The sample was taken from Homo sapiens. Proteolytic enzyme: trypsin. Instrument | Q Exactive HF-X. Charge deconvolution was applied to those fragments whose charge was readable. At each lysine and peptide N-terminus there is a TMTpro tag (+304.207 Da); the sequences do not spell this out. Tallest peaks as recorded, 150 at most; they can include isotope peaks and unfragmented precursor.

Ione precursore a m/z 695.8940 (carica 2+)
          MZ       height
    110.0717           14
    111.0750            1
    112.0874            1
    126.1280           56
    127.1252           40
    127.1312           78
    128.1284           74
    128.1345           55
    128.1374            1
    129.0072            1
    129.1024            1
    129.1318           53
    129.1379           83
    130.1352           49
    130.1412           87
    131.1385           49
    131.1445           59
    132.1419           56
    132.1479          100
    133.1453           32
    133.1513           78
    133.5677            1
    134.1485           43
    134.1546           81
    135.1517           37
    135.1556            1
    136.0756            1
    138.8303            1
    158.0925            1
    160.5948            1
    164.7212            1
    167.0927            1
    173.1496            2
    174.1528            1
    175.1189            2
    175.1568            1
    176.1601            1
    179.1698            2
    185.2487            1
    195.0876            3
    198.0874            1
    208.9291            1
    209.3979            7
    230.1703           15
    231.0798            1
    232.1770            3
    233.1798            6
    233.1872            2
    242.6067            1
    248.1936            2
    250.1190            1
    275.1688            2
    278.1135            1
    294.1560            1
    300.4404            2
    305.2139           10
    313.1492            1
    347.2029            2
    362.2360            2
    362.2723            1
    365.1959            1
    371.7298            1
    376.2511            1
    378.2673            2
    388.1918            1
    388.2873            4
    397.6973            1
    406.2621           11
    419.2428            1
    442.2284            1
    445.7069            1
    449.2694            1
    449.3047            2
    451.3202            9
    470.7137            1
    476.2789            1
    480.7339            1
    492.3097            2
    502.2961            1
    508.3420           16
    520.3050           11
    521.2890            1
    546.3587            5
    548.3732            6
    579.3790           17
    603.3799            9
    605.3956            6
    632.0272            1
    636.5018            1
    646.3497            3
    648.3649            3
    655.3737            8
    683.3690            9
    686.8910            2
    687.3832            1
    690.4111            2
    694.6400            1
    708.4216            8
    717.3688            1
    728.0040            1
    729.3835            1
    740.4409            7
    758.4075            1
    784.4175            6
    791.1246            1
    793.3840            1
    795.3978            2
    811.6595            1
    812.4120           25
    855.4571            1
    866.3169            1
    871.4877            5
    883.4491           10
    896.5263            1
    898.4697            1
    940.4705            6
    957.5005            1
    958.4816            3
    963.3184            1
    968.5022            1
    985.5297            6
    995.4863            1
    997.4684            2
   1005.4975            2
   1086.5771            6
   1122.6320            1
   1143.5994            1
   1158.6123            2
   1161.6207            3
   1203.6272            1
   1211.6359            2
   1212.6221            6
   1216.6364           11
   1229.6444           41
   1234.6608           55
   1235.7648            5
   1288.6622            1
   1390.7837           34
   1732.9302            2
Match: TNYEAGK (confidence 99%)
Monoisotopic mass: 1389.7749 Da
Explained intensity: 81%
Bonds covered: 6 of 6
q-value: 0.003
Source protein: Glutathione S-transferase P (GSTP1, P09211)
Protein positions: 110-116
Observed mass: 1389.773 Da
Specificity: one end was not made by the enzyme
Residues the ladder does not order: none
Fragment assignments:
| m/z | ion |
|---|---|
| 132.1479 | reporter |
| 130.1412 | reporter |
| 129.1379 | reporter |
| 134.1546 | reporter |
| 127.1312 | reporter |
| 133.1513 | reporter |
| 128.1284 | reporter |
| 131.1445 | reporter |
| 132.1419 | reporter |
| 126.1280 | reporter |
| 128.1345 | reporter |
| 129.1318 | reporter |
| 130.1352 | reporter |
| 131.1385 | reporter |
| 134.1485 | reporter |
| 127.1252 | reporter |
| 135.1517 | reporter |
| 1390.7837 | prec |
| 133.1453 | reporter |
| 812.4120 | b4 |
| 579.3790 | y3 |
| 508.3420 | y2 |
| 520.3050 | b2 |
| 406.2621 | b1 |
| 305.2139 | cleaved tag |
| 883.4491 | b5 |
| 451.3202 | y1 |
| 683.3690 | b3 |
| 708.4216 | y4 |
| 655.3737 | a3 |
| 985.5297 | y6 |
| 940.4705 | b6 |
| 784.4175 | a4 |
| 871.4877 | y5 |
| 378.2673 | a1 |
| 690.4111 | y4-H2O |
| 492.3097 | a2 |
| 686.8910 | prec-H2O²⁺ |
| 855.4571 | a5 |
| 687.3832 | prec-NH3²⁺ |
| 968.5022 | y6-NH3 |
| 136.0756 | Y immonium |
| 128.1374 | reporter |
| 135.1556 | reporter |
| 502.2961 | b2-H2O |